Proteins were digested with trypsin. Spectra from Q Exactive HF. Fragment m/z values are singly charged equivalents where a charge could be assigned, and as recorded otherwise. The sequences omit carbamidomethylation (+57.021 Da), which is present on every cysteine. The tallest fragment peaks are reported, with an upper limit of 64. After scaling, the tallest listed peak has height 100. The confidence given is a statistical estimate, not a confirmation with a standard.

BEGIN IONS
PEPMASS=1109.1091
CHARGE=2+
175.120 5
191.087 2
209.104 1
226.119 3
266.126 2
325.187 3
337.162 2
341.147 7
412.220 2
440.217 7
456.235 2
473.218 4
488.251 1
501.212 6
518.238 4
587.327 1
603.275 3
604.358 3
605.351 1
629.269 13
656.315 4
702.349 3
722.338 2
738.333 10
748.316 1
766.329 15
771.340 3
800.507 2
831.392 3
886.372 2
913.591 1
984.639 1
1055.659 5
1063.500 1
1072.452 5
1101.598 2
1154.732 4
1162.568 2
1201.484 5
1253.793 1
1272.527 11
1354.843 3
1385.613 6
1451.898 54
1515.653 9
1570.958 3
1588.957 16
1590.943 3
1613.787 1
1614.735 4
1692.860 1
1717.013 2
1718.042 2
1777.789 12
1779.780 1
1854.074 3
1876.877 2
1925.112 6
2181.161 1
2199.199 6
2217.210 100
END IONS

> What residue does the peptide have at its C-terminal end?
R = arginine.

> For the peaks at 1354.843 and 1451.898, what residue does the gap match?
The gap amounts to 97.055; the matching residue is proline (P) at residue mass 97.053.

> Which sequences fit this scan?
YEAHQHPTVVAAIAGTLALVR
How sure: 0.99
Runners-up: none found

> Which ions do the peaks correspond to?
2217.210: precursor+, 1451.898: y15+, 1588.957: y16+, 766.329: b6+, 629.269: b5+, 738.333: a6+, 1925.112: y19+, 501.212: b4+, 175.120: y1+, 1055.659: y11+, 1154.732: y12+, 473.218: a4+, 1854.074: y18+, 1570.958: y16-H2O+, 1354.843: y14+, 1717.013: y17+, 1162.568: b10+, 337.162: int. AHQ, 800.507: y8+, 1063.500: b9+, 748.316: b6-H2O+, 1253.793: y13+, 913.591: y9+

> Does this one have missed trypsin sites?
None.

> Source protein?
DUF6895 domain-containing protein (SRIMR7_36805, A0ABY3ZC97), residues 281 to 301.